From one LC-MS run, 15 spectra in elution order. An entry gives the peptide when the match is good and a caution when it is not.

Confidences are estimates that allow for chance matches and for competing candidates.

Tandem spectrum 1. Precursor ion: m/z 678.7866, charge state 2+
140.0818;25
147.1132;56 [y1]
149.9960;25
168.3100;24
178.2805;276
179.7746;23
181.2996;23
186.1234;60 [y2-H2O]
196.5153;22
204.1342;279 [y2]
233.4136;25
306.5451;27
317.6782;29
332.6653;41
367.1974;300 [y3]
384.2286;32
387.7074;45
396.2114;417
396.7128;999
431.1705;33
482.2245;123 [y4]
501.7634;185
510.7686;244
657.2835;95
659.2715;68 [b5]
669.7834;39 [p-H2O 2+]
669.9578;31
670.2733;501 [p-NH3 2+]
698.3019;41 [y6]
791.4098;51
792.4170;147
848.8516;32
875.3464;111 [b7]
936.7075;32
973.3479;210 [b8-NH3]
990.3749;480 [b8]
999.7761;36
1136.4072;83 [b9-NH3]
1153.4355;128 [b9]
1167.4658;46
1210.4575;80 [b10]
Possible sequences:
  [+43.0058]-RSNEETDDYGK (prob. 50%)

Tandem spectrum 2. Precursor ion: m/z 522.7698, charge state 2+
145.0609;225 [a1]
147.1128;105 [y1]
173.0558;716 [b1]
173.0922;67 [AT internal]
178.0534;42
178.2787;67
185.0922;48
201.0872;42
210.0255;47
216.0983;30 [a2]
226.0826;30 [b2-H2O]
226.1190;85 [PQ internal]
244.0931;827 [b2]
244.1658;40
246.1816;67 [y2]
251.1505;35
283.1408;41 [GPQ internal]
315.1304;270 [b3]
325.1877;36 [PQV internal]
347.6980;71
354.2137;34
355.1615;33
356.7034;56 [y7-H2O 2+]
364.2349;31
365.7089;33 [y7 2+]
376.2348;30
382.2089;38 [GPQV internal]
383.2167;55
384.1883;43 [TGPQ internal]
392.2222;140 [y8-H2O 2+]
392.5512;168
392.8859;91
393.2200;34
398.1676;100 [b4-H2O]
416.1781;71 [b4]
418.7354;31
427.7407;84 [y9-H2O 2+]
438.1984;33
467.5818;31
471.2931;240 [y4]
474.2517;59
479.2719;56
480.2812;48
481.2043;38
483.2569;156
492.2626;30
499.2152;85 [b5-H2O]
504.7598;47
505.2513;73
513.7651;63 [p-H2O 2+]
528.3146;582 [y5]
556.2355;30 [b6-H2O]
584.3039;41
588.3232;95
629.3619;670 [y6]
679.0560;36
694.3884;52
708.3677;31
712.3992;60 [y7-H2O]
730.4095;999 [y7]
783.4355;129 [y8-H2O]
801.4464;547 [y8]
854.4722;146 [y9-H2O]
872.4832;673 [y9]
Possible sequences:
  [+43.0058]-EAATTGPQVK (prob. 90%)

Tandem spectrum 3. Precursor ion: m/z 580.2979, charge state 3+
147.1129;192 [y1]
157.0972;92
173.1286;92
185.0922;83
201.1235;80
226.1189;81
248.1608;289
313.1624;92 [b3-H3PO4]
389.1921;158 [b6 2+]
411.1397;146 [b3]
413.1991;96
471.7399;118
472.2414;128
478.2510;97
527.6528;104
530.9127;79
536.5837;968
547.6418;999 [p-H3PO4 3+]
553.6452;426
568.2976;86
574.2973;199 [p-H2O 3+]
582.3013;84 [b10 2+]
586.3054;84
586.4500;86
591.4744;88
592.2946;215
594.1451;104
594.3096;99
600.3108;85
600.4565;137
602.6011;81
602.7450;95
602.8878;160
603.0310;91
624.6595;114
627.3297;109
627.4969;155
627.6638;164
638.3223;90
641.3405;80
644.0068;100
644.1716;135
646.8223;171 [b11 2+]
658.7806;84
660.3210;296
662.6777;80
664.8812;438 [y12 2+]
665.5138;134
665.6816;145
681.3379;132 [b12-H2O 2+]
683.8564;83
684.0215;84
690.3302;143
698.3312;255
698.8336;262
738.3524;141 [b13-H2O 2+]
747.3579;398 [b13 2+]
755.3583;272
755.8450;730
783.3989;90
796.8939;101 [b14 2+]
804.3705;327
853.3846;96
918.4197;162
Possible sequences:
  SRS[+79.9663]PLRATTLESNVK (prob. 70%)
  S[+79.9663]RSPLRATTLESNVK (prob. 25%)
Localization is not certain.

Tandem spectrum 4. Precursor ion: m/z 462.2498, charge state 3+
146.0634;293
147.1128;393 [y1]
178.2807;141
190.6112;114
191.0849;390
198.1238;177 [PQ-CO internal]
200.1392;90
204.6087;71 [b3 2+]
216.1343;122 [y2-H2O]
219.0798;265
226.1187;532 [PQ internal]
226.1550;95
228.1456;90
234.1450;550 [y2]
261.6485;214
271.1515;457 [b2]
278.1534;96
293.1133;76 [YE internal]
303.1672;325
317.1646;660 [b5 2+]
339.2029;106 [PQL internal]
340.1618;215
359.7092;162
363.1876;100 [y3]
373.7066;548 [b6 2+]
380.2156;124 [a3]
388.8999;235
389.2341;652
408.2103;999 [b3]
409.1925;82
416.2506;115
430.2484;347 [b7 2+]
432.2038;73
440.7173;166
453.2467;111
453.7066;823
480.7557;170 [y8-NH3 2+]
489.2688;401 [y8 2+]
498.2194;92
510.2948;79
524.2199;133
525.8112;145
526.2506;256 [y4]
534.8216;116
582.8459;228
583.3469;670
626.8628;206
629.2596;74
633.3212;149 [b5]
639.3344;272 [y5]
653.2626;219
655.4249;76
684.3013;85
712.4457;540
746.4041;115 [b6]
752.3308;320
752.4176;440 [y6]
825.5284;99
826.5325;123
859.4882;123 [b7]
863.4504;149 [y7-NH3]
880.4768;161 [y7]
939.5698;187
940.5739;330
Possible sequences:
  [+43.0058]-ARHPQLLYESK (prob. 75%)

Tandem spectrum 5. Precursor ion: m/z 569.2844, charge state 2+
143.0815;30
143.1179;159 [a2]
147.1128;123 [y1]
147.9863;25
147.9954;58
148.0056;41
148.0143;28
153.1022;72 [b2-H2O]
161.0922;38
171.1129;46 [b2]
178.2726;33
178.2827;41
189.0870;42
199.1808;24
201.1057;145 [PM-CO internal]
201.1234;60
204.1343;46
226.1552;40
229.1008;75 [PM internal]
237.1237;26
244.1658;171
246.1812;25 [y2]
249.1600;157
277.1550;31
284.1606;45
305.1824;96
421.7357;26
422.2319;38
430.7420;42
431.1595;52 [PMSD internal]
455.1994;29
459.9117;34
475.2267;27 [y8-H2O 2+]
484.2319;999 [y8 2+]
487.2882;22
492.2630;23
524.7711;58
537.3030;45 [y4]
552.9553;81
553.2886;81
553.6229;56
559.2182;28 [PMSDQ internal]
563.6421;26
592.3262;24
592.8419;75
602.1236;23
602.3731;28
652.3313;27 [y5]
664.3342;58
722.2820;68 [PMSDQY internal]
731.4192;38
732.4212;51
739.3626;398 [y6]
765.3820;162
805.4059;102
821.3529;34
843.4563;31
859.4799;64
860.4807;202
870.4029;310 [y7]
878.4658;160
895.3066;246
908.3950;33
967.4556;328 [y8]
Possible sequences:
  GLPMSDQYVK (prob. 99%)

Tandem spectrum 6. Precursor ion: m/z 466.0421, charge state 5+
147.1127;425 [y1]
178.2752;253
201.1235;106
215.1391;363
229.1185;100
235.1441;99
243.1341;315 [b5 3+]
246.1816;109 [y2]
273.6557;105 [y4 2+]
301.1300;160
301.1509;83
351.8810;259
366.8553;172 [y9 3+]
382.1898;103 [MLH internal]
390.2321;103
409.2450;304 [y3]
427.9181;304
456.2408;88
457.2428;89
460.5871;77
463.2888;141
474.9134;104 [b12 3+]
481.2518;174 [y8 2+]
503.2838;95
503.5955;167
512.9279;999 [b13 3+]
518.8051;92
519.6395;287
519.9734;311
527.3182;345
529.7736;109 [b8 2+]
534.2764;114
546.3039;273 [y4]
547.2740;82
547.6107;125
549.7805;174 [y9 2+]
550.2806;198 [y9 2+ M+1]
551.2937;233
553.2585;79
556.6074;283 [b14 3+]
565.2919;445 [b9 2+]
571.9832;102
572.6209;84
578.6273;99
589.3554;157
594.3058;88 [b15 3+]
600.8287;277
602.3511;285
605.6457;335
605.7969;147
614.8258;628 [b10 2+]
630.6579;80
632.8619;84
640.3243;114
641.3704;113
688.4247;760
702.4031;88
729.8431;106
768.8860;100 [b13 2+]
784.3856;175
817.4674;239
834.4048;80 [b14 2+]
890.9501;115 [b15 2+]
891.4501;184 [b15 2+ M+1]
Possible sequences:
  [+43.0058]-LERERPAYAVHGNMLHYVK (prob. 40%)

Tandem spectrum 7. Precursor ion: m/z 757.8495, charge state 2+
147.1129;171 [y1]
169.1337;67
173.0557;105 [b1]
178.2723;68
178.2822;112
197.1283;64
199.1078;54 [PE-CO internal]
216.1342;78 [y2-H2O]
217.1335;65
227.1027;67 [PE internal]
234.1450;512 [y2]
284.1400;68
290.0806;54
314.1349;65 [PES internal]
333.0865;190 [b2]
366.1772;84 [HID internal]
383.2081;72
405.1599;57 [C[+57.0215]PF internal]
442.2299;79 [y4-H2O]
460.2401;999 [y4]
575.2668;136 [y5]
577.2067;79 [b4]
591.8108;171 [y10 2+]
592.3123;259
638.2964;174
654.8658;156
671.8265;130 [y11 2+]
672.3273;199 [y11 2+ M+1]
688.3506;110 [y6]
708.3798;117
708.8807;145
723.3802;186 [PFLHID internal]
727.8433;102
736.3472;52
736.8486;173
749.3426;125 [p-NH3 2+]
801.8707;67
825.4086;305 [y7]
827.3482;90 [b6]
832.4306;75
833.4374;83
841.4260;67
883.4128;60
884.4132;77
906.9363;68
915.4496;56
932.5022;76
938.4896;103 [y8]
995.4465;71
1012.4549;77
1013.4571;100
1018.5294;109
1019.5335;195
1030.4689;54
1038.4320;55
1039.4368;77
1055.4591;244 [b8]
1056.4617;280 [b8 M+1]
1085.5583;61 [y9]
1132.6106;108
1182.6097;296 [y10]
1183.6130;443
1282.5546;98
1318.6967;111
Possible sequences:
  [+43.0058]-EC[+57.0215]PFLHIDPESK (prob. 90%)

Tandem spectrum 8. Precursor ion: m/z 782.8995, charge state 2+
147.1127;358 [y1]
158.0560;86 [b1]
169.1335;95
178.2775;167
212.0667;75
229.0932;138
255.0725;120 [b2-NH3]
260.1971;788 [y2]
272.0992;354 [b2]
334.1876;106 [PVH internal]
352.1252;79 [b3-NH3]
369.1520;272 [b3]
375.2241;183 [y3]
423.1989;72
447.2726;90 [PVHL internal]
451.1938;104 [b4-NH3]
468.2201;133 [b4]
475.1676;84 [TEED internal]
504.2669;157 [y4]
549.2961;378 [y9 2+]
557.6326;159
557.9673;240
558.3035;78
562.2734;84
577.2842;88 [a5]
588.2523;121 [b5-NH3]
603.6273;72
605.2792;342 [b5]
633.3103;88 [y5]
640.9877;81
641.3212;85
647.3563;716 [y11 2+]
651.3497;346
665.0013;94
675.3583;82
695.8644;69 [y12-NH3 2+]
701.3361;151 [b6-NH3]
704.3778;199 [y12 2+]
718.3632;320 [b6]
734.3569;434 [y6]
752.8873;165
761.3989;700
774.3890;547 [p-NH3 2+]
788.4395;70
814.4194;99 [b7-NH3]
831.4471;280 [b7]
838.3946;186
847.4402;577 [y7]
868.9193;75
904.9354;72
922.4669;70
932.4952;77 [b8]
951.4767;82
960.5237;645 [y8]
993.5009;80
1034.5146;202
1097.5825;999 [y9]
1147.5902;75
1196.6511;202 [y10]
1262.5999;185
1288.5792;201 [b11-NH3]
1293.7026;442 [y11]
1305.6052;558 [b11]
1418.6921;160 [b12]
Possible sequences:
  [+43.0058]-NNPVHLITEEDLK (prob. 50%)

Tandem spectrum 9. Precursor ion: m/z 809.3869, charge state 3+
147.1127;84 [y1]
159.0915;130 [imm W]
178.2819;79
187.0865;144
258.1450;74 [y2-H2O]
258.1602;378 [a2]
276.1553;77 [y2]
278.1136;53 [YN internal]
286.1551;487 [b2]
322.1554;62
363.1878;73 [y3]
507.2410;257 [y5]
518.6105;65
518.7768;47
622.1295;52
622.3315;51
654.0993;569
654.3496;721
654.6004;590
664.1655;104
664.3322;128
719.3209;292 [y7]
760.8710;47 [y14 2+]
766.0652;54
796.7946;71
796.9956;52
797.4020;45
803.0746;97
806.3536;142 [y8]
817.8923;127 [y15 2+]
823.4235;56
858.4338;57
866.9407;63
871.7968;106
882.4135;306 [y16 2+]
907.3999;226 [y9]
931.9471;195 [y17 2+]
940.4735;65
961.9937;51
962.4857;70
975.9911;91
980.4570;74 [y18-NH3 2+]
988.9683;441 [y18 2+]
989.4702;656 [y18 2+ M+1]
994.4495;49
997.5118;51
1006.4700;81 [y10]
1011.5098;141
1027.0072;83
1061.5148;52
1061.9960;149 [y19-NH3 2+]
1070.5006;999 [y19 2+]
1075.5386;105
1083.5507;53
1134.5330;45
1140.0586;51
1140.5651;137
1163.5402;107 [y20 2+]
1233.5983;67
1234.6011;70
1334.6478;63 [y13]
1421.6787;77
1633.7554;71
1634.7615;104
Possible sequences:
  VWYNVENWRTAVTSPDGSSEK with an M+1 precursor (prob. 99%)

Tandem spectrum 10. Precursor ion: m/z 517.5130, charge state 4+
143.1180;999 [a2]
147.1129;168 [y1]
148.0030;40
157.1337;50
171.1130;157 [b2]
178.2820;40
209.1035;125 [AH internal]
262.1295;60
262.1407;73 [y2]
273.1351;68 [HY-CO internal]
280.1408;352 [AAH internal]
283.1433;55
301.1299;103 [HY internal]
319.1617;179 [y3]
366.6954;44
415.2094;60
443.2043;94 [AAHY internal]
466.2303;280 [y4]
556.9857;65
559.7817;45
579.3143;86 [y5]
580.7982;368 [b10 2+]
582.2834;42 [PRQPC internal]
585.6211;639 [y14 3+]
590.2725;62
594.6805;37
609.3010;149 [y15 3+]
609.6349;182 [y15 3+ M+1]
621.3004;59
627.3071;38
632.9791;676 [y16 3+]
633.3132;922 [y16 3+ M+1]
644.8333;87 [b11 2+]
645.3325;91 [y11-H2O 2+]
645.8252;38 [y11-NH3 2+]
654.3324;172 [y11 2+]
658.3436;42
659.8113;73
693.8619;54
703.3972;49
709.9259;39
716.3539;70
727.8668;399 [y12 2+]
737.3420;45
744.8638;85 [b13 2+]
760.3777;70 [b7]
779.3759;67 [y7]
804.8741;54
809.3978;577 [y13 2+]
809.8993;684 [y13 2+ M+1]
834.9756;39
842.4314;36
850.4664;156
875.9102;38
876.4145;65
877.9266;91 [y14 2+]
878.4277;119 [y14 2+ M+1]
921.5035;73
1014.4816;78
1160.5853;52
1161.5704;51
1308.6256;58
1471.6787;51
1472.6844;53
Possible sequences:
  GLAAHYFFPRQPCIFGDK (prob. 99%)

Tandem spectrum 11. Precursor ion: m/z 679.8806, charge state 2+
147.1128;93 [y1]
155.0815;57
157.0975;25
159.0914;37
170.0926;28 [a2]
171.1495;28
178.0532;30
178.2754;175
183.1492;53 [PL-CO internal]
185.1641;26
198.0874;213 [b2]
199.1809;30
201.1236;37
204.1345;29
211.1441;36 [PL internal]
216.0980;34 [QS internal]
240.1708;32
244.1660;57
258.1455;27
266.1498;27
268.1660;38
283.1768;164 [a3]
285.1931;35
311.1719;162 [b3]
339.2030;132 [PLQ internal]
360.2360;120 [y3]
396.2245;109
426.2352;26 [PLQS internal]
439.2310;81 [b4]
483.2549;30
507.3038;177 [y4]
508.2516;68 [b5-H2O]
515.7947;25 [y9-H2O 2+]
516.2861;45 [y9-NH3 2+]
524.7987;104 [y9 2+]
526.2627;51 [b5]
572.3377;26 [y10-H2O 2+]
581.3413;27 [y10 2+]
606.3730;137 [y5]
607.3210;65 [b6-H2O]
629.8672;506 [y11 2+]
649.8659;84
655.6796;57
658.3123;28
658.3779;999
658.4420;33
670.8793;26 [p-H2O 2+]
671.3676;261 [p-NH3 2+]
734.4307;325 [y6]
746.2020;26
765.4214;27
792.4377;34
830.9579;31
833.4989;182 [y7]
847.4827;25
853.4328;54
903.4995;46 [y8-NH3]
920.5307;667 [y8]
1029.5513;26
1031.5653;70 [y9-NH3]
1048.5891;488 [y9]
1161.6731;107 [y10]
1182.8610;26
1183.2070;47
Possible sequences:
  [+43.0058]-GPLQSVQVFGRK (prob. 90%)

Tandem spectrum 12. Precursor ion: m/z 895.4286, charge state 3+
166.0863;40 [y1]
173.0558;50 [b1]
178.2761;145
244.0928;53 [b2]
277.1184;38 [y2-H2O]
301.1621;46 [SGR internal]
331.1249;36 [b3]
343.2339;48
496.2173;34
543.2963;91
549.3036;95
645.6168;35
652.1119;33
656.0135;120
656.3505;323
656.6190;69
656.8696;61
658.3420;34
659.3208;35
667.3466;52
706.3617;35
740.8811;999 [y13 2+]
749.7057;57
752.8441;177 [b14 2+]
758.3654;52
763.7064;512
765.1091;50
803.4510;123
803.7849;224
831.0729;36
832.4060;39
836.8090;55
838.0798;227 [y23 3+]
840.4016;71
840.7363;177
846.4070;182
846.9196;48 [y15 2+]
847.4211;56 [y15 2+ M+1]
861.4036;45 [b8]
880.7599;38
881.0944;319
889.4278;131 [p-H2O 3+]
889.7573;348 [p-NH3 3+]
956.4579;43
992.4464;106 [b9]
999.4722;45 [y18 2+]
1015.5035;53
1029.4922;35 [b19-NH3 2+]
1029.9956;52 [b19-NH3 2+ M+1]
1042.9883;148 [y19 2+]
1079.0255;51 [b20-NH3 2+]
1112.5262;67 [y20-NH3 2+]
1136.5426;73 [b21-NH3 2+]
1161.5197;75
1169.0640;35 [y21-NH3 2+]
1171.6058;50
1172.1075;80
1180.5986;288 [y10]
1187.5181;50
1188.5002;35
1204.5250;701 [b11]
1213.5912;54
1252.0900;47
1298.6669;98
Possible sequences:
  [+43.0058]-EASLRSSSMPDSGRPAFRVVDTEF (prob. 40%)

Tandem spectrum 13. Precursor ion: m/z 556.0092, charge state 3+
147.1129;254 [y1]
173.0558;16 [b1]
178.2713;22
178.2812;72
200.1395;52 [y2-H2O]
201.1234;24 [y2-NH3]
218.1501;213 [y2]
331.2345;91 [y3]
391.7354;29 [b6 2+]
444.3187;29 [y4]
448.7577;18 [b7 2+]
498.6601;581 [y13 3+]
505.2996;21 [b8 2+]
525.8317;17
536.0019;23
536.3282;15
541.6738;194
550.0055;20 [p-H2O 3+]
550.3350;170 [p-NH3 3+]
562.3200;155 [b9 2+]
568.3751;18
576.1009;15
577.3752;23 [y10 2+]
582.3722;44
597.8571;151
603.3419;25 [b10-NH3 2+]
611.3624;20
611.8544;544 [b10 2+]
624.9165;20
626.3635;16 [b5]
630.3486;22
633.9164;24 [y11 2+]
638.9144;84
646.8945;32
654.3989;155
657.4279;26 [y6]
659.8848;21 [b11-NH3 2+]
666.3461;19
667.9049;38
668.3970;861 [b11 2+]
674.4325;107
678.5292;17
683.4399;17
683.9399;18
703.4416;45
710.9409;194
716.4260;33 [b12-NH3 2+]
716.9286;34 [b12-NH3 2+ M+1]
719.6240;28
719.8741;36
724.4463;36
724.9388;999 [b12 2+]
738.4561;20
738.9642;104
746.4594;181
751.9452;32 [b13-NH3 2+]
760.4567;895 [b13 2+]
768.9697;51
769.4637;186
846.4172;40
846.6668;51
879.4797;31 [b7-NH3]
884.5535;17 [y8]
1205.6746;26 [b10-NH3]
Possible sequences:
  [+43.0058]-EARLIRNLNVILAK (prob. 75%)

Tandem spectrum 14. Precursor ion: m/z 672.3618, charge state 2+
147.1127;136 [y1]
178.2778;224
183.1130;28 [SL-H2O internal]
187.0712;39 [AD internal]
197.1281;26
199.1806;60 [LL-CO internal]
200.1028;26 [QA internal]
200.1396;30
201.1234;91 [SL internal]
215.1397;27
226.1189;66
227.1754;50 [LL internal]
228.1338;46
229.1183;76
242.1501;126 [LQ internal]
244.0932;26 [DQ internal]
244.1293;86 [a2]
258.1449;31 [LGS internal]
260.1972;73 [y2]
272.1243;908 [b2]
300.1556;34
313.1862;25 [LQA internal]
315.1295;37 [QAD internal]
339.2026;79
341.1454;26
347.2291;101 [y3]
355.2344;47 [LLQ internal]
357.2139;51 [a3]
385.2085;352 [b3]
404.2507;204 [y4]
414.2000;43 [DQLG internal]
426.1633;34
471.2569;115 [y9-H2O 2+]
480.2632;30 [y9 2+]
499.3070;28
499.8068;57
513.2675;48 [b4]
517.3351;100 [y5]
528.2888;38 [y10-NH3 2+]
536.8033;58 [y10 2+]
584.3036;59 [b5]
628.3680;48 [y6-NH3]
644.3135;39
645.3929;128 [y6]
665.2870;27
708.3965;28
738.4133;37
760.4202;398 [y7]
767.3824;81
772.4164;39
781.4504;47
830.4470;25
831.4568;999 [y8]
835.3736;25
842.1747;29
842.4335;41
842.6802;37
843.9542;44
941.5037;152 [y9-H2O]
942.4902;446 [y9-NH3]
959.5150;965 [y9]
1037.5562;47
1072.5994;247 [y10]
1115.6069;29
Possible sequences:
  [+43.0058]-DLLQADQLGSLK (prob. 85%)

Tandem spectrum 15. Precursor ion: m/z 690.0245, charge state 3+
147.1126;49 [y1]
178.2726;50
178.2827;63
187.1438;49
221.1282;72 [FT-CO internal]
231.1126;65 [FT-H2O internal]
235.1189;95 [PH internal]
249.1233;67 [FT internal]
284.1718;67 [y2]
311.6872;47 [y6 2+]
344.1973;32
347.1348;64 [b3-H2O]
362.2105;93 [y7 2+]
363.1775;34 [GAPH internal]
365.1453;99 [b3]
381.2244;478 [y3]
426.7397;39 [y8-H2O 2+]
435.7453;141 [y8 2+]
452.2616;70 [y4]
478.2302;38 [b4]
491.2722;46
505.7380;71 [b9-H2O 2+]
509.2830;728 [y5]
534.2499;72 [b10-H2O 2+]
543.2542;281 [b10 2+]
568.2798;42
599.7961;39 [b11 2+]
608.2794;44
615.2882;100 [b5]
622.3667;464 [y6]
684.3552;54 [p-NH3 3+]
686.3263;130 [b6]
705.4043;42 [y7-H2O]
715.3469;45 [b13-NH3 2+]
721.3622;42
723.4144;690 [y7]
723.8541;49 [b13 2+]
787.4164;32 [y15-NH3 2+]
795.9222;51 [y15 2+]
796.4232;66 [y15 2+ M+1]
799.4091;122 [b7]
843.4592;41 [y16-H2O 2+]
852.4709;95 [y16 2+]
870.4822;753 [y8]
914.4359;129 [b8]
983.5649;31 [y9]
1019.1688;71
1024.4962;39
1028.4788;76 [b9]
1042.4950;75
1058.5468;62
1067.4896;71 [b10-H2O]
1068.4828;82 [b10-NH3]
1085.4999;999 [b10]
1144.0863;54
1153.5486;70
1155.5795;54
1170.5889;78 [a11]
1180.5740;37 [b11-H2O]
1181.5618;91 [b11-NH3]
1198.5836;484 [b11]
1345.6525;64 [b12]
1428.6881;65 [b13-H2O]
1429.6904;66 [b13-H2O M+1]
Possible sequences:
  [+43.0058]-GTYIHALDNGLFTLGAPHK (prob. 80%)

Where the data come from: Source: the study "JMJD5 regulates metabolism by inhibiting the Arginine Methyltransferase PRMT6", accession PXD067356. Species in the dataset: Homo sapiens and Mus musculus. The peptides result from digestion with trypsin. Fragmentation: HCD; instrument: Orbitrap Fusion Lumos.